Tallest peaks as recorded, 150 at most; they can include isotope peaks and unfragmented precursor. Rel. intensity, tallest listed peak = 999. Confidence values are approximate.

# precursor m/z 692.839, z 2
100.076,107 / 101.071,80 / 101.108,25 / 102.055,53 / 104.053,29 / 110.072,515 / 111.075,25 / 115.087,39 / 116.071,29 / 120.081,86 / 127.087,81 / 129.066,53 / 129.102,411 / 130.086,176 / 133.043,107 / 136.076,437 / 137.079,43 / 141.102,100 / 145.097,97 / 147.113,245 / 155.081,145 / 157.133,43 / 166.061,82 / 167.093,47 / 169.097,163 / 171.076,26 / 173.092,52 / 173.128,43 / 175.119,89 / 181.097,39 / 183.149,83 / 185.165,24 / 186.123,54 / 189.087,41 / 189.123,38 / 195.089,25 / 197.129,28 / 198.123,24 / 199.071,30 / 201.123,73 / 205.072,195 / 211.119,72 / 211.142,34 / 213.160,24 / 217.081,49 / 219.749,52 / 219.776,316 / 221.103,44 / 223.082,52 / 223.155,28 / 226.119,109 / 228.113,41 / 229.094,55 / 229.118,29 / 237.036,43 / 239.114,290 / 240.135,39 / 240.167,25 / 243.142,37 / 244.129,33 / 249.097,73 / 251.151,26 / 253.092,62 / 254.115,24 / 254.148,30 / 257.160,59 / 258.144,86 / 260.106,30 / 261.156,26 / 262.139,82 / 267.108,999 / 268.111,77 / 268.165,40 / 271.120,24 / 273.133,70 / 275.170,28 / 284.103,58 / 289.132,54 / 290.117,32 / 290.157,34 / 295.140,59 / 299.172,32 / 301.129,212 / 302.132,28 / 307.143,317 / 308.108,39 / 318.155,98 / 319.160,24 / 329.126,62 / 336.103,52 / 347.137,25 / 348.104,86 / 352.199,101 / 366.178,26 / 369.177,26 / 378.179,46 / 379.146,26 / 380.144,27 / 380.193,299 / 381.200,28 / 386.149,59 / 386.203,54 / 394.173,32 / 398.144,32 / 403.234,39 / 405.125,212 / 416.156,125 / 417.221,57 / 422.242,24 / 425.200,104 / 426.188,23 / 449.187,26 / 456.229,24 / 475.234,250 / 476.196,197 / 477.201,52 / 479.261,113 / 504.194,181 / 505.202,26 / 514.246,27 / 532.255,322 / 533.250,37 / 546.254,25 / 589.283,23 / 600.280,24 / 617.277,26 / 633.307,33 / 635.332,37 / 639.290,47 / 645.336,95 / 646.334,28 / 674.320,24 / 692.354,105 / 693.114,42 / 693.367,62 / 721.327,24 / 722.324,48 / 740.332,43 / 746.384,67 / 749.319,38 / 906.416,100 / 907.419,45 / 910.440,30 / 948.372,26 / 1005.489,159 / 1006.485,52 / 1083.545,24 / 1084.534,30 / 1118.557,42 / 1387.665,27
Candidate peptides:
1. [Formyl]-THIVC[Carbamidomethyl]TLGPAC[Carbamidomethyl]K | 80%
2. T[Formyl]HIVC[Carbamidomethyl]TLGPAC[Carbamidomethyl]K | 10%
Source protein: Pyruvate kinase (PF3D7_0626800, C6KTA4)
Fragment assignments (top candidate): 101.108 immonium K | 102.055 a1 | 110.072 immonium H | 111.075 immonium H 13C | 127.087 int. GP-CO | 129.102 y1-H2O | 130.086 y1-NH3 | 133.043 immonium C(cam) | 141.102 int. PA-CO | 147.113 y1 | 155.081 int. GP | 169.097 int. PA | 185.165 int. IV-CO | 213.160 int. IV | 223.155 int. HI-CO | 226.119 int. GPA | 239.114 a2 | 249.097 b2-H2O | 251.151 int. HI | 260.106 int. VC[Carbamidomethyl] | 267.108 b2 | 268.111 b2 13C | 268.165 int. LGP | 289.132 y2-H2O | 290.117 y2-NH3 | 307.143 y2 | 329.126 int. PAC[Carbamidomethyl] | 352.199 a3 | 378.179 y3 | 380.193 b3 | 381.200 b3 13C | 386.149 int. GPAC[Carbamidomethyl] | 475.234 y4 | 479.261 b4 | 532.255 y5 | 639.290 b5 | 645.336 y6 | 646.334 y6 13C | 722.324 b6-H2O | 740.332 b6 | 746.384 y7 | 906.416 y8 | 907.419 y8 13C | 910.440 b8 | 1005.489 y9 | 1006.485 y9 13C | 1118.557 y10

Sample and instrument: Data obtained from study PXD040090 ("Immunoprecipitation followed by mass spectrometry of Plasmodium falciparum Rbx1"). The sample originates from Plasmodium falciparum 3D7. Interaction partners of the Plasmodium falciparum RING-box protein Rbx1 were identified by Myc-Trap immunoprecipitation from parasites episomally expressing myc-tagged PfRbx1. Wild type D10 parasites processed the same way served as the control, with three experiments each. Sample conditions: genotype: episomal PfRbx1-myc expression; treatment: Myc-Trap immunoprecipitation; extract: anti-Myc immunoprecipitate eluate. Enzymatic digestion was performed using trypsin. Instrument: Q Exactive HF (fragmentation by HCD).